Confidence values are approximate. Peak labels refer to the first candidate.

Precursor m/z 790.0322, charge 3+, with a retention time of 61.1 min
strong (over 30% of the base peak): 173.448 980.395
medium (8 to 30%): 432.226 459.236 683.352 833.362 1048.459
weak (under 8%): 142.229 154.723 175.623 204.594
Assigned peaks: 432.226 is y4, 833.362 is y8, 1048.459 is y10, 683.352 is b6, 459.236 is b8^2+
Candidate: DGLHFLPHASSSAQSPC[+57.0215]GSPGMK [60%]
Precursor neutral mass: 2367.075 Da

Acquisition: Material from Homo sapiens was analysed. Sample conditions: strain: HepG2; material: cell lysate; extract: anti-Flag pull-down; time: 24 h after adenovirus. Enzyme used for proteolysis: trypsin. Instrument = Orbitrap Fusion; fragmentation = HCD.